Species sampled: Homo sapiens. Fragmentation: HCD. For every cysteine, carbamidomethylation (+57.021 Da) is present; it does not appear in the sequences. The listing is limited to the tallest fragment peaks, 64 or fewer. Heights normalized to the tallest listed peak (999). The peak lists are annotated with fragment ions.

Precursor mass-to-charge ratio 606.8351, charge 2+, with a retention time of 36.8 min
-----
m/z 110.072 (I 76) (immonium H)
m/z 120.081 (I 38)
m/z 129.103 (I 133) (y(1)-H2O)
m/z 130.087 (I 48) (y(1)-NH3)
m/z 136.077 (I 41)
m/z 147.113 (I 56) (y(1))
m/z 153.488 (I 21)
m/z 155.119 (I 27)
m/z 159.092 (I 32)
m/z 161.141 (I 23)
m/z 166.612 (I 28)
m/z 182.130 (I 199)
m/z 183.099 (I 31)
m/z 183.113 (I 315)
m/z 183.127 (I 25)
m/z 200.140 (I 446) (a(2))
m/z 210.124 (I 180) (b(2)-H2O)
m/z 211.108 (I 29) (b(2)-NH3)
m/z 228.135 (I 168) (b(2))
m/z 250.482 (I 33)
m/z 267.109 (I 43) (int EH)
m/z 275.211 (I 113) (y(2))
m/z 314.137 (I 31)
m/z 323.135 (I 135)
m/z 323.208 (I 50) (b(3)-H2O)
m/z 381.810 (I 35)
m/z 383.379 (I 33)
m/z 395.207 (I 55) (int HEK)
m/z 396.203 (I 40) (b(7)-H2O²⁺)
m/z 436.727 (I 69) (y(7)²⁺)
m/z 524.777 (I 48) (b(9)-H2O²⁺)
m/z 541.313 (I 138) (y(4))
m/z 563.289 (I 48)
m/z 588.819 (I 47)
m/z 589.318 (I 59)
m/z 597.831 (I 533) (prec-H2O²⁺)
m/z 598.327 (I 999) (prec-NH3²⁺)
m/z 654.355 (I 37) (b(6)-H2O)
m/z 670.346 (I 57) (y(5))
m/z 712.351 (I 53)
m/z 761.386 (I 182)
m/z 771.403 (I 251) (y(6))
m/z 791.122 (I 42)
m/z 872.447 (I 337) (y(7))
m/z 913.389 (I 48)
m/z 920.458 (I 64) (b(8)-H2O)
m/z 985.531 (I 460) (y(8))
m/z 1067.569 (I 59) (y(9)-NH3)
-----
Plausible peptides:
1. QVLTTEHEKK (0.99)
Modified residues: none | Protein: Probable splicing factor YJU2B (YJU2B, P13994) | Location: 129-138 | Residues the ladder does not order: Q1-V2, H7-E8